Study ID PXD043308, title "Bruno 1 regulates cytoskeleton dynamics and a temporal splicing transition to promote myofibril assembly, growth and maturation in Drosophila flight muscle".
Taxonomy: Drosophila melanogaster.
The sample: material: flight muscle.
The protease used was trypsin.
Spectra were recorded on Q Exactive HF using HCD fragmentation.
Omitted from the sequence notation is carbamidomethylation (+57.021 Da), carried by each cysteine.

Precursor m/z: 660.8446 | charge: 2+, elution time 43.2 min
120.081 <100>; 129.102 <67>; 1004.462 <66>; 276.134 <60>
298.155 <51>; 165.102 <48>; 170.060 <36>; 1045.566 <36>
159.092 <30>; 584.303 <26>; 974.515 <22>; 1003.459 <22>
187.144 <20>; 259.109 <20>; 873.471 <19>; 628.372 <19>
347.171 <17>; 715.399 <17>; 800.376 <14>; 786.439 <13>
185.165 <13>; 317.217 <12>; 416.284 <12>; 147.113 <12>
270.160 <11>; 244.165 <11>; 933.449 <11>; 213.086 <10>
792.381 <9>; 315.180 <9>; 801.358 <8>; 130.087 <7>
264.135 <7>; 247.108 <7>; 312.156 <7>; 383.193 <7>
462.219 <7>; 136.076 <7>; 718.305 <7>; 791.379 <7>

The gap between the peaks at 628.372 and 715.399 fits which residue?
The separation is 87.027, consistent with serine (S) at residue mass 87.032.

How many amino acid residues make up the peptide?
The peptide is 13 residues long.

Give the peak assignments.
mz,ion
147.113,y1
317.217,y3
416.284,y4
628.372,y6
715.399,y7
786.439,y8
873.471,y9
974.515,y10
1045.566,y11
276.134,b2
347.171,b3
1004.462,b10
129.102,y1-H2O
130.087,y1-NH3
259.109,b2-NH3
213.086,internal-PD
312.156,internal-PDV
383.193,internal-PDVA
120.081,immonium F

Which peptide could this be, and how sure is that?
{"FQATSASPDVAVK": 0.99}

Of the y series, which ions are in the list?
y1, y3, y4, y6, y7, y8, y9, y10 and y11.

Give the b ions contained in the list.
b2, b3 and b10.

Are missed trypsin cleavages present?
None.

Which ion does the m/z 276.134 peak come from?
At m/z 276.134 the ion is b2, which denotes the first 2 residues (FQ), charge 1+.